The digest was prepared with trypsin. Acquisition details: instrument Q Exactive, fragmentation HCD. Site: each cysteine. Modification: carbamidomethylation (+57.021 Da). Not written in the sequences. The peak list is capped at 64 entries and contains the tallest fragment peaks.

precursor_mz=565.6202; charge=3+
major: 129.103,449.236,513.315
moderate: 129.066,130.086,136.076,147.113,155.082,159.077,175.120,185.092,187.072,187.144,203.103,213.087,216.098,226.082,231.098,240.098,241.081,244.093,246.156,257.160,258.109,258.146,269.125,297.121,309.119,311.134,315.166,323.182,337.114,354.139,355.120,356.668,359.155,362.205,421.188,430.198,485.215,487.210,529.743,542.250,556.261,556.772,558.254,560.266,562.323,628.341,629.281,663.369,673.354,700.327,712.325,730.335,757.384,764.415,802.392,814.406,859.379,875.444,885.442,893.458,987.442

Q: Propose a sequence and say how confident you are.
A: TEKSNIEETTISSQK
Certainty: 99%

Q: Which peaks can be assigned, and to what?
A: 147.113: y1 +K; 362.205: y3 +SQ; 449.236: y4 +S; 562.323: y5 +I; 663.369: y6 +T; 764.415: y7 +T; 893.458: y8 +E; 231.098: b2 +TE; 560.266: b5 +KSN; 673.354: b6 +I; 802.392: b7 +E; 129.103: y1-H2O; 130.086: y1-NH3; 257.160: y2-H2O; 258.146: y2-NH3; 323.182: y6-H2O^2+; 875.444: y8-H2O; 213.087: b2-H2O; 203.103: a2; 315.166: internal SNI

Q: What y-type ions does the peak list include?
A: y1, y3, y4, y5, y6, y7 and y8.

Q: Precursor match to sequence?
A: From the calculated m/z, 565.6196, an error of +1.0 ppm follows.

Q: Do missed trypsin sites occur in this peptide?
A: Yes, 1; the enzyme did not cut after K3.